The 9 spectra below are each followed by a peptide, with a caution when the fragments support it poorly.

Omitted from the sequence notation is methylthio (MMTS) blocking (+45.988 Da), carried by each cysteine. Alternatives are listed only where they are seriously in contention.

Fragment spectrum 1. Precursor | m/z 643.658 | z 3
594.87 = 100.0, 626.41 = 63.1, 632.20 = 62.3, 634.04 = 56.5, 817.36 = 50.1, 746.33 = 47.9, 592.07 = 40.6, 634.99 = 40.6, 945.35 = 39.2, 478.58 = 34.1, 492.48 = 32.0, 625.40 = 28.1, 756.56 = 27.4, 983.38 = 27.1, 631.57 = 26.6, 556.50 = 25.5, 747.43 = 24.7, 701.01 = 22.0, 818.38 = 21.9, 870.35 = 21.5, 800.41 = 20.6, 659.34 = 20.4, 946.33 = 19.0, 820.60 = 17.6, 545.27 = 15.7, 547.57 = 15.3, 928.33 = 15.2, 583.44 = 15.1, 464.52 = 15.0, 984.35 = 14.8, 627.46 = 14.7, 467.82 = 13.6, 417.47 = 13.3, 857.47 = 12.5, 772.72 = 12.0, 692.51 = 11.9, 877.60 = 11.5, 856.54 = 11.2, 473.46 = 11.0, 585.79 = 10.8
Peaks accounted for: 545.27 y4 | 659.34 y5 +N | 746.33 y6 +S | 817.36 y7 +A | 945.35 y8 +Q | 473.46 y8^2+ | 870.35 b8 | 492.48 b9^2+ +I | 556.50 b10^2+ +Q | 592.07 b11^2+ +A | 692.51 b13^2+ +SN | 820.60 b15^2+ +QQ | 877.60 b16^2+ +N | 626.41 b12-H2O^2+ | 747.43 y6 M+1 | 818.38 y7 M+1 | 946.33 y8 M+1
Top candidate: KSPSLDQNIQASNQQNR as its M+1 isotope, very high, 99%
Elemental formula: C77H130N28O30
Share of listed intensity explained: 44%
Bond coverage: 8 of 16
Protein match: Uncharacterized protein (BEMITA_LOCUS430, A0A9P0G1D4)
Taxon: Bemisia tabaci

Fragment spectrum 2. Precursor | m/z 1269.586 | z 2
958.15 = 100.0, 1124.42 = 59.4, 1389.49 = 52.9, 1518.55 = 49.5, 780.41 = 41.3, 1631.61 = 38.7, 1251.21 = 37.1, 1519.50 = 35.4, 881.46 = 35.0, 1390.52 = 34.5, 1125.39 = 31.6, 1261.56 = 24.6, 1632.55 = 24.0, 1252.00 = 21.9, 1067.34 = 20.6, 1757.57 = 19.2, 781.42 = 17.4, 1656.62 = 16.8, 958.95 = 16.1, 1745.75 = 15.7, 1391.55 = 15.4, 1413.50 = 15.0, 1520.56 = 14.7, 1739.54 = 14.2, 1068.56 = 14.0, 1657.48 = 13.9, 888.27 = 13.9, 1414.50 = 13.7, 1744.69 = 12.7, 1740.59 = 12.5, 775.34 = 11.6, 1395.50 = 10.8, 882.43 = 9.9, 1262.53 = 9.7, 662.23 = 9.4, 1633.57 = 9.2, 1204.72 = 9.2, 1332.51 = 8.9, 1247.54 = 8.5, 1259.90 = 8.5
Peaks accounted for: 780.41 y6 | 881.46 y7 +T | 1067.34 y8 +W | 1124.42 y9 +G | 1261.56 y10 +H | 1332.51 y11 +A | 1389.49 y12 +G | 1518.55 y13 +E | 1631.61 y14 +I | 1744.69 y15 +L | 958.15 y17^2+ +GL | 1204.72 y21^2+ | 1413.50 b13 | 1656.62 b15 +GW | 1757.57 b16 +T | 662.23 b6-H2O | 775.34 b7-H2O | 888.27 b8-H2O | 1395.50 b13-H2O | 1739.54 b16-H2O | 1259.90 precursor-H2O^2+ | 781.42 y6 M+1 | 882.43 y7 M+1 | 1125.39 y9 M+1 | 1262.53 y10 M+1 | 1390.52 y12 M+1 | 1414.50 b13 M+1 | 1519.50 y13 M+1 | 1632.55 y14 M+1 | 1657.48 b15 M+1 | 1745.75 y15 M+1
Top candidate: ECQTDGLLIEGAHGWTPTMYIR as its M+1 isotope, very high, 99%
Elemental formula: C110H169N29O34S3
Share of listed intensity explained: 84%
Bond coverage: 12 of 21
Protein match: Glycerol-3-phosphate dehydrogenase (BEMITA_LOCUS6908, A0A9P0F3C6)
Taxon: Bemisia tabaci

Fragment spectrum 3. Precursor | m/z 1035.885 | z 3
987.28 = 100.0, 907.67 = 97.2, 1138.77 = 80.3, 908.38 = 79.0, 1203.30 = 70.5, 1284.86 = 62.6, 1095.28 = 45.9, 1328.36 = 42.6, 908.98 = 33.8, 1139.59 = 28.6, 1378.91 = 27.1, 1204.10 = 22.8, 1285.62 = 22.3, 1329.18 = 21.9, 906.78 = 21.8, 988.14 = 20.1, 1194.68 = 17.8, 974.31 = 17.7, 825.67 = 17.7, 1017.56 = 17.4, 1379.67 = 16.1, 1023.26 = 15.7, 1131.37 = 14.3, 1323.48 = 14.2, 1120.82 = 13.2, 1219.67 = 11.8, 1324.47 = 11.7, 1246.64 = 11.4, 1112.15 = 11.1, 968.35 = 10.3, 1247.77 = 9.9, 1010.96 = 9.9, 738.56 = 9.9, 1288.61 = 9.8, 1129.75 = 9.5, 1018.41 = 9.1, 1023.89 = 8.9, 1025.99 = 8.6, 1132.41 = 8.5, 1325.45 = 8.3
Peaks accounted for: 1246.64 y12 | 825.67 y16^2+ | 987.28 y19^2+ +PII | 1095.28 y21^2+ +TD | 1138.77 y22^2+ +S | 1203.30 y23^2+ +E | 1284.86 y24^2+ +Y | 1328.36 y25^2+ +S | 1378.91 y26^2+ +T | 1131.37 b10 | 1132.41 b10 M+1 | 1247.77 y12 M+1
Top candidate: LAYTSYESTDPIITNSTPVIILHGLLGSK as its M+2 isotope, high, 85%
Elemental formula: C141H227N33O45
Share of listed intensity explained: 46%
Bond coverage: 9 of 28
Protein match: sn-1-specific diacylglycerol lipase ABHD11 (BEMITA_LOCUS13009, A0A9P0F989)
Taxon: Bemisia tabaci

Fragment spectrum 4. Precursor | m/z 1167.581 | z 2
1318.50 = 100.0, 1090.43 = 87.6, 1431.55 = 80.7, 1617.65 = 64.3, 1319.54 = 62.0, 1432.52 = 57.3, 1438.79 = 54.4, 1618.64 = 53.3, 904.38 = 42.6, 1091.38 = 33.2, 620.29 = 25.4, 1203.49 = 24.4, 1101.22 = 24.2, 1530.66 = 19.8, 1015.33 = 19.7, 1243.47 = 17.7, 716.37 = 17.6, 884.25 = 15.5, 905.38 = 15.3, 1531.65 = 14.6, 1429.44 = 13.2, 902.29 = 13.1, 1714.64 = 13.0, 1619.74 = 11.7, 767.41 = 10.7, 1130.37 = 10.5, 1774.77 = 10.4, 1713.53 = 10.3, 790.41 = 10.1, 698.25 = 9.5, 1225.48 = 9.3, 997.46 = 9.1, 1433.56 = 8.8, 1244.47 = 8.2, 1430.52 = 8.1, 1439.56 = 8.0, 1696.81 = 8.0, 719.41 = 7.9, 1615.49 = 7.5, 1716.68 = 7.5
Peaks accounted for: 620.29 y6 | 719.41 y7 +V | 790.41 y8 +A | 904.38 y9 +N | 1090.43 y10 +W | 1203.49 y11 +I | 1318.50 y12 +D | 1431.55 y13 +I | 716.37 y13^2+ | 1530.66 y14 +V | 1617.65 y15 +S | 1716.68 y16 +V | 902.29 b9 | 1015.33 b10 +I | 1130.37 b11 +D | 1243.47 b12 +I | 1429.44 b13 +W | 698.25 b7-H2O | 884.25 b9-H2O | 997.46 b10-H2O | 1225.48 b12-H2O | 1696.81 b16-NH3 | 905.38 y9 M+1 | 1091.38 y10 M+1 | 1244.47 b12 M+1 | 1319.54 y12 M+1 | 1430.52 b13 M+1 | 1432.52 y13 M+1 | 1531.65 y14 M+1 | 1618.64 y15 M+1
Top candidate: VEEDSGVSVIDIWNAVTDSIGK as its M+1 isotope, very high, 98%
Elemental formula: C101H161N25O38
Share of listed intensity explained: 84%
Bond coverage: 11 of 21
Protein match: Uncharacterized protein (BEMITA_LOCUS12074, A0A9P0F9F7)
Taxon: Bemisia tabaci

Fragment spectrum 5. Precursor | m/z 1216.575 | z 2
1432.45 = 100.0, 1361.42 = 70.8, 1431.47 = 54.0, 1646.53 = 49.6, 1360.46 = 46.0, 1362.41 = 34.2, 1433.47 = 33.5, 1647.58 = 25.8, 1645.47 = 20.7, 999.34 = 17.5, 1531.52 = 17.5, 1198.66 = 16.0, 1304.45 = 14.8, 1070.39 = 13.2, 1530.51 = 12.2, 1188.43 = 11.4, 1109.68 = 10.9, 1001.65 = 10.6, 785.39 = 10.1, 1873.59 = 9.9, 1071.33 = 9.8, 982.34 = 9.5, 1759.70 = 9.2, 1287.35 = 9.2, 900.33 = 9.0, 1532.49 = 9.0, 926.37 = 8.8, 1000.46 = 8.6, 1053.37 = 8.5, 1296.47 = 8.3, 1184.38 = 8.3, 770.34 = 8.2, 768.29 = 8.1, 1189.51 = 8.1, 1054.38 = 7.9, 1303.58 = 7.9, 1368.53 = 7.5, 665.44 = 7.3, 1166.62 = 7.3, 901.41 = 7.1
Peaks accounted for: 665.44 y5 | 926.37 y7 +NF | 1188.43 y9 +M(+15.99)D | 1303.58 y10 +D | 1360.46 y11 +G | 1431.47 y12 +A | 1530.51 y13 +V | 1645.47 y14 +D | 1001.65 y17^2+ +ENI | 1109.68 y19^2+ +TD | 785.39 b7 | 900.33 b8 +D | 999.34 b9 +V | 1070.39 b10 +A | 768.29 b7-NH3 | 982.34 b9-NH3 | 1053.37 b10-NH3 | 1000.46 b9 M+1 | 1071.33 b10 M+1 | 1189.51 y9 M+1
Top candidate: LVTDENIDVAGDM(+15.99)DNFYEILK as its M+2 isotope, moderate, 80% or LVTDENIDVAGDM(+15.99)DN(+0.98)FYEILK as its M+1 isotope, very low, 15%
A deamidated peptide is hard to tell from a heavier isotope of the unmodified one.
Protein match: Transgelin (BEMITA_LOCUS3501, A0A9P0F057)
Taxon: Bemisia tabaci

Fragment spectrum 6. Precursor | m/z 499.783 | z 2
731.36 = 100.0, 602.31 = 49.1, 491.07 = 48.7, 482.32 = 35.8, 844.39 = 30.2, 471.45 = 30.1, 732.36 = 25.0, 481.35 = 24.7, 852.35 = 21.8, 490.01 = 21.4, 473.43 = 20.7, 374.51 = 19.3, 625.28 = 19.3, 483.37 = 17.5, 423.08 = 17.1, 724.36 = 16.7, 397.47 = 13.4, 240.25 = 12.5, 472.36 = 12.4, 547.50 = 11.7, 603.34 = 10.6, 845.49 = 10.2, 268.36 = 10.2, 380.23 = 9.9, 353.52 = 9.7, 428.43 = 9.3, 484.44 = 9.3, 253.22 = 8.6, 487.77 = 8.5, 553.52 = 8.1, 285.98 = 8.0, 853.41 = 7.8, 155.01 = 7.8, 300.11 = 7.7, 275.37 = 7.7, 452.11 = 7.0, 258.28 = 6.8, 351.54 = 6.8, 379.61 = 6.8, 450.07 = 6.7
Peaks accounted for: 275.37 y2 +QK | 473.43 y4 +VV | 602.31 y5 +E | 731.36 y6 +E | 844.39 y7 +I | 471.45 y8^2+ +P | 155.01 b2 +GP | 268.36 b3 +I | 625.28 b6 +EEV | 724.36 b7 +V | 852.35 b8 +Q | 258.28 y2-NH3 | 240.25 a3 | 491.07 precursor-H2O^2+ | 603.34 y5 M+1 | 732.36 y6 M+1 | 845.49 y7 M+1 | 853.41 b8 M+1
Top candidate: GPIEEVVQK, very high, 99%
Elemental formula: C44H75N11O15
Share of listed intensity explained: 61%
Bond coverage: 8 of 8

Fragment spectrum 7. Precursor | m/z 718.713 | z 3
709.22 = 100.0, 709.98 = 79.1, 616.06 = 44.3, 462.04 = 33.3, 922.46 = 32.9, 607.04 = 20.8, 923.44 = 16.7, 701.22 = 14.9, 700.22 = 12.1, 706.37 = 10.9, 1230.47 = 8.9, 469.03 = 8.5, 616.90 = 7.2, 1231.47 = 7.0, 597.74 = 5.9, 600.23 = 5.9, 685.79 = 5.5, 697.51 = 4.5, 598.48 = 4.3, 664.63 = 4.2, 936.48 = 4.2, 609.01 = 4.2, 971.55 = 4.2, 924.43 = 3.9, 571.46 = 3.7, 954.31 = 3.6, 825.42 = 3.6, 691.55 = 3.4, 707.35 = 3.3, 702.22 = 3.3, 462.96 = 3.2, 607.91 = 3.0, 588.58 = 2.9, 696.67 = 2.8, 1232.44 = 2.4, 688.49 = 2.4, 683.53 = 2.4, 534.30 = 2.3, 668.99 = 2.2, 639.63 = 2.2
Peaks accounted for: 600.23 y6 | 922.46 y9 +PPQ | 462.04 y9^2+ | 971.55 b11 | 1230.47 b14 +STA | 616.06 b14^2+ | 607.04 b14-H2O^2+ | 923.44 y9 M+1 | 1231.47 b14 M+1
Top candidate: RPGPPASGPGPSTAPPQPTVAGR as its M+2 isotope, low, 60%

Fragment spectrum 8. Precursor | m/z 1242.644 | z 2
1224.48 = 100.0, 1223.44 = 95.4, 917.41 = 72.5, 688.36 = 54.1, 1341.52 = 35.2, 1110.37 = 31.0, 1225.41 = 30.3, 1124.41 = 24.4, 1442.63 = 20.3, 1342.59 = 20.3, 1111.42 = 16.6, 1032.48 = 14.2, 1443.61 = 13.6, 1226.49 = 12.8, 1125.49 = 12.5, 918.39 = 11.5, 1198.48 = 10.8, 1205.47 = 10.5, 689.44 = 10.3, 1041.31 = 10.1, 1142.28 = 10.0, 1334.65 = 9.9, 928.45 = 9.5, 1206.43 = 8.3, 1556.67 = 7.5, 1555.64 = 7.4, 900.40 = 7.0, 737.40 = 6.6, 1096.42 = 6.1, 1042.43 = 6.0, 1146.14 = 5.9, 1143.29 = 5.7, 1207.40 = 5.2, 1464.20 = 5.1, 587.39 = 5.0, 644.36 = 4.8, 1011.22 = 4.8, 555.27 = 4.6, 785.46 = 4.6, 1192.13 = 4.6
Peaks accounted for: 587.39 y4 | 688.36 y5 +T | 917.41 y7 +ND | 1032.48 y8 +D | 1341.52 y11 +VPL | 1442.63 y12 +T | 1555.64 y13 +L | 555.27 b5 | 928.45 b8 +DEE | 1041.31 b9 +L | 1142.28 b10 +T | 785.46 y6-H2O | 1124.41 b10-H2O | 1223.44 b11-H2O | 689.44 y5 M+1 | 918.39 y7 M+1 | 1042.43 b9 M+1 | 1143.29 b10 M+1 | 1342.59 y11 M+1 | 1443.61 y12 M+1 | 1556.67 y13 M+1
Top candidate: ALLQEDEELTVPLDNDTWLIR as its M+1 isotope, high, 90%
Elemental formula: C110H175N27O38
Share of listed intensity explained: 60%
Bond coverage: 8 of 20
Protein match: CRAL-TRIO domain-containing protein (BEMITA_LOCUS9751, A0A9P0CE79)
Taxon: Bemisia tabaci

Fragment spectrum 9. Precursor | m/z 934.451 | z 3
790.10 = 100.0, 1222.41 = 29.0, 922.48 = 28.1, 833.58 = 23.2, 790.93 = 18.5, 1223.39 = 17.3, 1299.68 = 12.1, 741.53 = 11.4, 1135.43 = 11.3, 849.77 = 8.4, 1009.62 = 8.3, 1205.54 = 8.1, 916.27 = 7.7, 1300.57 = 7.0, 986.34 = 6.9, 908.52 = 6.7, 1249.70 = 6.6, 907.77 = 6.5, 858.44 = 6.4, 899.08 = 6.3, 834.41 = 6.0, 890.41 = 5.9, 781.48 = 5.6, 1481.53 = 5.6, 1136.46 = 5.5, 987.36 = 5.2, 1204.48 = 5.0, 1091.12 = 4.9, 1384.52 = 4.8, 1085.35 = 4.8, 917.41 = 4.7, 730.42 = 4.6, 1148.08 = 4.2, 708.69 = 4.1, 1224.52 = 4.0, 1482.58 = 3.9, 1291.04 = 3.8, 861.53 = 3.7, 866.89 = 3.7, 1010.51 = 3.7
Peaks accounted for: 730.42 y5 | 986.34 y7 +QQ | 1085.35 y8 +V | 1384.52 y11 +PTT | 1481.53 y12 +P | 741.53 y12^2+ | 790.10 y13^2+ +P | 833.58 y14^2+ +S | 1009.62 y17^2+ +RPV | 1091.12 y18^2+ +Y | 1148.08 y19^2+ +N | 1299.68 y22^2+ +TSD | 1135.43 b10 | 1222.41 b11 +S | 708.69 b13^2+ +PP | 907.77 b17^2+ | 1204.48 b11-H2O | 849.77 b16-NH3^2+ or b16-H2O^2+ | 922.48 y16-H2O^2+ or b8-NH3 | 1205.54 y20^2+ or b11-NH3 | 987.36 y7 M+1 | 1136.46 b10 M+1 | 1223.39 b11 M+1 | 1482.58 y12 M+1
Top candidate: TTTSDNYRPVSPPPTTVQQYEYQK as its M+1 isotope, very high, 98%
Elemental formula: C123H186N32O43
Share of listed intensity explained: 76%
Bond coverage: 11 of 23
Protein match: Uncharacterized protein (BEMITA_LOCUS5650, A0A9P0F3E4)
Taxon: Bemisia tabaci

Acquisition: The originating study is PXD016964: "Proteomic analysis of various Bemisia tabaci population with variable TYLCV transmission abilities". Species: Bemisia tabaci. Proteins were proteolysed with trypsin. The measurements were made on LTQ Orbitrap Velos. MS2 resolution: low (0.5 m/z tolerance).